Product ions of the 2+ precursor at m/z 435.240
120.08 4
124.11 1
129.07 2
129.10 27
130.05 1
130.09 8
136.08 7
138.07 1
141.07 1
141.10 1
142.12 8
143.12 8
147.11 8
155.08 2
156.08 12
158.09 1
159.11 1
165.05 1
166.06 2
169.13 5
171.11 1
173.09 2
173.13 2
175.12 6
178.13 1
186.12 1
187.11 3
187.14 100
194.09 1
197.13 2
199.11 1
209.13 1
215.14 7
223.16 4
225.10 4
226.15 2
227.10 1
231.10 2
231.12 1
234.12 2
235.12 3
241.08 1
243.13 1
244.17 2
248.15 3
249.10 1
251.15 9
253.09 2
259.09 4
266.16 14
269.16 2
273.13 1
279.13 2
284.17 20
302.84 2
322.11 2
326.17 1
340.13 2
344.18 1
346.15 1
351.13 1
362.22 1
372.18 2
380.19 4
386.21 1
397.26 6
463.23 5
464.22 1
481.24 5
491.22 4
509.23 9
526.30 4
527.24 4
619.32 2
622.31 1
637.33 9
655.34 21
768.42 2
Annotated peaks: 129.10 is y1-H2O; 130.09 is y1-NH3; 147.11 is y1; 187.14 is a2; 197.13 is b2-H2O; 215.14 is b2; 223.16 is int LH-CO; 231.10 is int EE-CO; 241.08 is int EE-H2O; 243.13 is int IE; 251.15 is int LH; 259.09 is int EE; 266.16 is y2-H2O; 284.17 is y2; 326.17 is b3-H2O; 344.18 is b3; 380.19 is int ELH; 397.26 is y3; 509.23 is int EELH; 526.30 is y4; 637.33 is y5-H2O; 655.34 is y5; 768.42 is y6
Sequence: TIEELHK [0.98]
Modified residues: none; Monoisotopic mass: 868.4654 Da; Explained intensity: 65%; Cleavages seen: 6 of 6

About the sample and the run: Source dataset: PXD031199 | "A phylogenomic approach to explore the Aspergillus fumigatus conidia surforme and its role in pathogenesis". The sample: material: conidial surface peptides (trypsin shaving); medium: potato dextrose agar. The proteins had been digested by trypsin. Instrument used: Q Exactive HF.